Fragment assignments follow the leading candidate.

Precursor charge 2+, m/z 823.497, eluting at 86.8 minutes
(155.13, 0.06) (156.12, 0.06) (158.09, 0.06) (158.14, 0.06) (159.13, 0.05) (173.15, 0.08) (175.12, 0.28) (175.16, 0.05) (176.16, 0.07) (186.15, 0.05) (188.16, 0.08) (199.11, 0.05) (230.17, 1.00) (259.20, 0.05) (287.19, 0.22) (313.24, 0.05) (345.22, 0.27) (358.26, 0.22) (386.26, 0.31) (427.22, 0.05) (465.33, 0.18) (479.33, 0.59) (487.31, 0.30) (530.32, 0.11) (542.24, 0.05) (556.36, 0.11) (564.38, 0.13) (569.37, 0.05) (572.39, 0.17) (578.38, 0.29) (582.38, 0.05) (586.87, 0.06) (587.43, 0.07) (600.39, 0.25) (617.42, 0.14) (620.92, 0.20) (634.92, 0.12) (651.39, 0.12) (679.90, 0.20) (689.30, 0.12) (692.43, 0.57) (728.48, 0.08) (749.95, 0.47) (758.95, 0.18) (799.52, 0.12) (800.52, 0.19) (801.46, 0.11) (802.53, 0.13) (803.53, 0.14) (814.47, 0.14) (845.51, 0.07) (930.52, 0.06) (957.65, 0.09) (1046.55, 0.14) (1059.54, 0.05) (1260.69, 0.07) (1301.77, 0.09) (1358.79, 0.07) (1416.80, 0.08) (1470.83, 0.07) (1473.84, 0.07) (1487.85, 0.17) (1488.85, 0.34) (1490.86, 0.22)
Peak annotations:
| m/z | ion |
|---|---|
| 230.17 | cleaved tag |
| 175.12 | y1 |
| 345.22 | y3 |
| 679.90 | b8²⁺ |
| 651.39 | b7²⁺ |
| 530.32 | b5²⁺ |
| 1301.77 | b7 |
| 1358.79 | b8 |
| 845.51 | b3 |
| 587.43 | b1 |
| 930.52 | y8 |
| 586.87 | b6²⁺ |
| 158.09 | y1-NH3 |
Sequence: (tmt)-K(tmt)EELTLEGIR, fairly high, 90%
Theoretical neutral mass: 1644.9816 Da | Matched intensity: 24% | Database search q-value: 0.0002 | Source protein: Eukaryotic initiation factor 4A-I (Eif4a1, P60843) | Residues: 238-247 | Protein's organism: Mus musculus | Order not fixed by the main ion series: L4-T5

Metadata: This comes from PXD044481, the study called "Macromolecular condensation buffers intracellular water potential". The sample material stems from Mus musculus. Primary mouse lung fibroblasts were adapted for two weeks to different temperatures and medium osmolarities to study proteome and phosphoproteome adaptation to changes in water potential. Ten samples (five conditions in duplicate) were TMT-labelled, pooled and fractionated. Experimental condition: material: primary lung fibroblasts; tmt channels: control, hypoosmotic, hyperosmotic, low temperature, high temperature (duplicates) mixed in one run. Protease: trypsin. The spectra come from Q Exactive, and fragmentation was by HCD.